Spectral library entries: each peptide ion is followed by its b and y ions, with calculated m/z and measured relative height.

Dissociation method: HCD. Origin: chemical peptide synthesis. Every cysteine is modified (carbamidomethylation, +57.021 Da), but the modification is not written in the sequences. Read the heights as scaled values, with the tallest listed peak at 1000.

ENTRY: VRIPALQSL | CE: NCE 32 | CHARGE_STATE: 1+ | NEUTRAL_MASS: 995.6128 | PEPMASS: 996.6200
#peak_mz	relative abundance	label
256.177	605	b2
347.193	117	y3
369.261	508	b3
537.351	166	b5
628.366	1000	y6
650.435	126	b6
741.451	210	y7
778.493	181	b7
865.525	161	b8

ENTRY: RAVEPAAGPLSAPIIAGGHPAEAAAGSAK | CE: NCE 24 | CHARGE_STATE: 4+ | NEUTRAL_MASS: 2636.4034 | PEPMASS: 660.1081
#peak_mz	relative abundance	label
147.113	14	y1
218.150	7	y2
228.632	3	b4^2
277.158	62	b5^2
305.182	6	y3
312.677	60	b6^2
327.214	17	b3
348.195	112	b7^2
362.203	12	y4
376.706	183	b8^2
425.233	310	b9^2
433.241	10	y5
436.727	28	y10^2
456.257	129	b4
481.775	180	b10^2
504.278	8	y6
505.257	9	y11^2
506.607	313	y17^3
525.291	173	b11^2
530.286	32	y18^3
533.767	5	y12^2
553.309	15	b5
559.297	3	y19^3
560.809	45	b12^2
562.278	63	y13^2
575.315	15	y7
597.797	79	y14^2
609.336	16	b13^2
624.346	231	b6
629.343	470	y21^3
648.350	131	y22^3
654.339	152	y15^2
665.878	7	b14^2
672.029	17	y23^3
695.383	272	b7
704.357	5	y8
710.881	29	y16^2
722.420	8	b15^2
728.059	9	y25^3
752.405	536	b8
759.407	1000	y17^2
759.410	1000	b25^3
775.394	6	y9
794.926	188	y18^2
838.442	313	y19^2
872.447	47	y10
894.984	59	y20^2
943.510	88	y21^2
962.542	16	b10
972.021	49	y22^2
1007.539	14	y23^2
1009.506	8	y11
1049.574	11	b11
1066.528	6	y12
1120.611	54	b12
1123.549	22	y13
1194.586	15	y14
1307.670	6	y15
1517.807	3	y17

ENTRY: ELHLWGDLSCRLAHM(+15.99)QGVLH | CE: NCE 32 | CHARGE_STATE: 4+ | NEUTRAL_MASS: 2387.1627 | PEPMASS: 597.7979
#peak_mz	relative abundance	label
156.077	1000	y1
243.134	20	b2
269.161	245	y2
350.676	78	y6^2
380.193	667	b3
419.205	47	y7^2
425.251	154	y4
475.568	11	y12^3
493.277	176	b4
511.266	15	y9^2
513.262	159	y13^3
553.309	62	y5
563.616	50	b14^3
570.612	118	y15^3
612.628	20	b15^3
632.638	165	y16^3
655.314	98	b16^3
669.332	75	y11^2
670.333	110	y17^3
674.321	66	b17^3
679.356	63	b5
700.345	90	y6
707.344	55	b18^3
712.848	118	y12^2
716.019	32	y18^3
769.390	50	y13^2
776.390	108	b13^2
826.903	35	y14^2
837.404	39	y7
844.920	44	b14^2
855.414	220	y15^2
948.454	75	y16^2
964.489	17	b8
1060.512	19	b18^2

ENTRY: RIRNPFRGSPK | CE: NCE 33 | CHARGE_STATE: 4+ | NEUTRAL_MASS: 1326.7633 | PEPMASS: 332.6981
#peak_mz	relative abundance	label
147.113	332	y1
213.650	611	b3^2
244.166	224	y2
262.157	129	b6^3
270.192	233	b2
270.672	930	b4^2
314.191	587	b7^3
319.198	257	b5^2
333.198	958	b8^3
362.209	1000	b9^3
388.219	42	y4
392.732	277	b6^2
394.560	169	b10^3
394.724	127	y7^2
426.294	168	b3
499.294	614	b8^2
591.336	67	b10^2
691.389	77	y6

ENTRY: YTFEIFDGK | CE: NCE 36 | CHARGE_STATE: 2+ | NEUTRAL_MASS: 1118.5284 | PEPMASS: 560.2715
#peak_mz	relative abundance	label
147.113	104	y1
204.134	983	y2
265.118	334	b2
319.161	775	y3
412.187	28	b3
428.216	14	y7^2
466.230	1000	y4
541.229	27	b4
579.314	655	y5
708.356	417	y6
855.425	491	y7
956.472	203	y8

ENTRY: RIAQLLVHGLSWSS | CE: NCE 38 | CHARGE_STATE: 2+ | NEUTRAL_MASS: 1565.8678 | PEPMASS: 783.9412
#peak_mz	relative abundance	label
106.050	13	y1
193.082	18	y2
341.230	23	b3
397.766	23	b7^2
466.295	610	b8^2
469.288	64	b4
494.806	1000	b9^2
551.348	109	b10^2
582.372	207	b5
594.864	163	b11^2
687.904	29	b12^2
695.456	437	b6
773.358	46	y7
794.525	900	b7
931.584	154	b8
988.605	79	b9
1101.689	33	b10
1188.721	27	b11

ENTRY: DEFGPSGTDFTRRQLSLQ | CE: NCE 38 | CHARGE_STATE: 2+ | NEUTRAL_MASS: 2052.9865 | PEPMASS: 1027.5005
#peak_mz	relative abundance	label
147.076	457	y1
245.077	899	b2
260.160	181	y2
347.193	48	y3
392.145	115	b3
449.167	115	b4
574.830	1000	y9^2
632.344	88	y10^2
682.868	28	y11^2
711.378	67	y12^2
733.837	65	b13^2
744.436	152	y6
797.866	46	b14^2
803.421	99	y14^2
831.932	140	y15^2
897.924	73	b16^2
905.466	307	y16^2
954.466	44	b17^2
969.987	586	y17^2
1148.653	66	y9

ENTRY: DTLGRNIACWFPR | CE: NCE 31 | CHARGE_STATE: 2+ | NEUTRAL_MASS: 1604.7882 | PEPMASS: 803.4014
#peak_mz	relative abundance	label
175.119	143	y1
217.082	45	b2
272.172	91	y2
543.289	37	b5
657.331	59	b6
745.888	1000	y12^2
770.416	33	b7
836.387	98	y6
841.453	37	b8
949.471	32	y7
1063.514	110	y8
1187.563	46	b10
1334.631	144	b11

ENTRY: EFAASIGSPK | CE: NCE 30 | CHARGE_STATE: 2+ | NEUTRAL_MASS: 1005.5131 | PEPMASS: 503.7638
#peak_mz	relative abundance	label
147.113	299	y1
244.166	584	y2
277.118	322	b2
330.190	68	y7^2
331.198	132	y3
348.155	67	b3
388.219	369	y4
439.243	51	y9^2
501.303	312	y5
588.335	1000	y6
659.372	652	y7
730.409	797	y8
877.478	44	y9

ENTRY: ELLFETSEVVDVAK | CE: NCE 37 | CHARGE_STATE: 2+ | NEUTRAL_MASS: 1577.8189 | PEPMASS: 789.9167
#peak_mz	relative abundance	label
147.113	172	y1
218.150	211	y2
243.134	1000	b2
317.218	216	y3
356.218	176	b3
432.245	295	y4
531.314	301	y5
630.382	176	y6
759.425	79	y7
846.457	84	y8
947.504	323	y9
1076.547	156	y10
1223.615	191	y11